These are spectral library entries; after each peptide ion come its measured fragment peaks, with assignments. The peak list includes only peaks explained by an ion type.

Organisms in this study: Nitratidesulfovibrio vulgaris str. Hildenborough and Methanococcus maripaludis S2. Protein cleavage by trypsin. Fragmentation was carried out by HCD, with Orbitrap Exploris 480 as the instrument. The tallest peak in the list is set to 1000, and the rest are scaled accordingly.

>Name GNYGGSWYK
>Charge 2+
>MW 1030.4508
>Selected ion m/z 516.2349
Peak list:
1. 129.102 / 587 (y1-H2O+)
2. 130.086 / 150 (y1-NH3+)
3. 136.076 / 845 (imm Y)
4. 147.113 / 321 (y1+)
5. 155.045 / 219 (b2-NH3+)
6. 159.093 / 89 (imm W)
7. 172.072 / 379 (b2+)
8. 310.177 / 349 (y2+)
9. 496.254 / 117 (y3+)
10. 583.290 / 103 (y4+)
11. 640.311 / 472 (y5+)
12. 697.332 / 1000 (y6+)
13. 860.395 / 475 (y7+)
Reliability: 0.99

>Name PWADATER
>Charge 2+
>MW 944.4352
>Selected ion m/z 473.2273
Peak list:
1. 175.120 / 613 (y1+)
2. 256.146 / 343 (a2+)
3. 284.140 / 232 (b2+)
4. 476.249 / 266 (y4+)
5. 591.276 / 226 (y5+)
6. 662.313 / 1000 (y6+)
7. 848.394 / 808 (y7+)
Reliability: 0.99

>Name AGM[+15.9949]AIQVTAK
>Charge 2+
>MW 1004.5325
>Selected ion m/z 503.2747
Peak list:
1. 101.108 / 106 (imm K)
2. 129.102 / 1000 (y1-H2O+)
3. 130.087 / 134 (y1-NH3+)
4. 147.113 / 289 (y1+)
5. 218.151 / 356 (y2+)
6. 276.102 / 293 (b3+)
7. 319.200 / 194 (y3+)
8. 347.138 / 130 (b4+)
9. 396.227 / 137 (b5-CH4SO+)
10. 418.267 / 115 (y4+)
11. 471.276 / 311 (prec-CH4SO++)
12. 529.301 / 117 (y5-NH3+)
13. 546.326 / 258 (y5+)
14. 659.412 / 372 (y6+)
15. 730.447 / 627 (y7+)
Reliability: 0.99